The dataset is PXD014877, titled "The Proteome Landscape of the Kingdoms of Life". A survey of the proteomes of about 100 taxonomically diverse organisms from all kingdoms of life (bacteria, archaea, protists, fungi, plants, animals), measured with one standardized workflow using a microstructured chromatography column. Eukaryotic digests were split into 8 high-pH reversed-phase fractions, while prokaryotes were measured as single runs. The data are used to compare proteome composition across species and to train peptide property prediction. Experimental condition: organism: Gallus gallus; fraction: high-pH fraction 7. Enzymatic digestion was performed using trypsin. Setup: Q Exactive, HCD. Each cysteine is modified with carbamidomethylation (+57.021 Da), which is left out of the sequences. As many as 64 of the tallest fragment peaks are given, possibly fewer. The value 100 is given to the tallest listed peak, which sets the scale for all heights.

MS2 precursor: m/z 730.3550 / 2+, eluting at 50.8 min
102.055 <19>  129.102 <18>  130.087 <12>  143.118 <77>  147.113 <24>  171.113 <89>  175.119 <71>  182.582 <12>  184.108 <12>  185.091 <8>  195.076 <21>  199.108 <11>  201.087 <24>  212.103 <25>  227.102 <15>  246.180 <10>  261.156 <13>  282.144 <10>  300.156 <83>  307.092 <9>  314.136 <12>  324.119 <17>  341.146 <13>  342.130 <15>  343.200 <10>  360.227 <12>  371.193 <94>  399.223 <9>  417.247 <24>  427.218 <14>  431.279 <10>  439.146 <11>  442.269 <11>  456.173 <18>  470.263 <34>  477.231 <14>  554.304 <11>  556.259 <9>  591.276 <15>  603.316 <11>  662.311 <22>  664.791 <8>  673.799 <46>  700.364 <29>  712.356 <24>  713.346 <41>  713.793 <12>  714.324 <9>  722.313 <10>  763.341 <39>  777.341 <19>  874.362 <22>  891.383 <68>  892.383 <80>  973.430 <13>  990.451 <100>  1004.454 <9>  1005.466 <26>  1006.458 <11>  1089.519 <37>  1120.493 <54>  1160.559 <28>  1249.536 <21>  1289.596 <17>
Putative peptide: AVEAVVNDANSENK, high
Modified residues: none; Molecular formula: C59H98N18O25; Calculated mass: 1458.6951 Da; Precursor mass error: +0.3 ppm; Matched intensity: 53%; Bond coverage: 11 of 13; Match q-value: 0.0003; Protein: HEAT repeat-containing protein 5B (HEATR5B, E1C8J1); Protein positions: 391-404; Organism: Gallus gallus; Order not fixed by the main ion series: A1-V2, S11-E12
Fragment ions: y1 (147.113), y2 (261.156), y4 (477.231), y5 (591.276), y6 (662.311), y7 (777.341), y8 (891.383), y9 (990.451), y10 (1089.519), y11 (1160.559), y12 (1289.596), b2 (171.113), b3 (300.156), b4 (371.193), b5 (470.263), y1-H2O (129.102), y1-NH3 (130.087), y8-NH3 (874.362), y9-NH3 (973.430), b3-H2O (282.144), a2 (143.118), a4 (343.200), a5 (442.269), internal EA (201.087), internal VEAV (399.223), imm. E (102.055)